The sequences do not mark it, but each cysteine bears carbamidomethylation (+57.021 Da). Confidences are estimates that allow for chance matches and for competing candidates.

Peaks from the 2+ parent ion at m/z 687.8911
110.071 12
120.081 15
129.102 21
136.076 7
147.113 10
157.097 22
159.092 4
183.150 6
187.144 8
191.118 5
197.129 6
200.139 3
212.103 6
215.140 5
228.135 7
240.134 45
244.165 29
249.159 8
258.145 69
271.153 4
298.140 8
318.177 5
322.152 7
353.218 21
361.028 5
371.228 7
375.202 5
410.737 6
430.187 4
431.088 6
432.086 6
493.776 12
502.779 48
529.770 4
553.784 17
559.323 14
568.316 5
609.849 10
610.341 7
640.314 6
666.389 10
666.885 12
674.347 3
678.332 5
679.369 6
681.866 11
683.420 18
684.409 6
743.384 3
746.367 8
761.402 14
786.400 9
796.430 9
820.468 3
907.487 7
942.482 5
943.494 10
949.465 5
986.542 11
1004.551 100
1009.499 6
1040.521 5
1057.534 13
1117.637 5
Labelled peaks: 110.07 is imm. H, 129.10 is a1, 147.11 is y1, 157.10 is b1, 187.14 is internal-TL-CO, 197.13 is internal-TL-H2O, 215.14 is internal-TL, 240.13 is b2-H2O, 244.17 is y2, 258.15 is b2, 322.15 is internal-PSH, 353.22 is b3-H2O, 371.23 is b3, 410.74 is y8++, 493.78 is y10-H2O++, 502.78 is y10++, 559.32 is y11++, 609.85 is y12++, 820.47 is y8, 986.54 is y10-H2O, 1004.55 is y10, 1117.64 is y11
Call: [+43.0058]-ITLPSHPALGTPK
Match confidence: 99%
Mods: carbamylation on the N-terminus; Theoretical neutral mass: 1373.7667 Da; Precursor error: +0.7 ppm; Intensity explained: 60%; Bond coverage: 6 of 12; Precursor neutral mass: 1373.768 Da; Residues the ladder does not order: P4-S5, H6-T11

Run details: The sample derives from Homo sapiens. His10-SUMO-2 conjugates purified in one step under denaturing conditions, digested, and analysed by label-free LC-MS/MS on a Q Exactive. Sample conditions: strain: U2OS; treatment: hydroxyurea; time: 24 h; extract: His10-SUMO-2 conjugate purification (denaturing). Enzyme used for proteolysis: trypsin. The fragmentation method was HCD.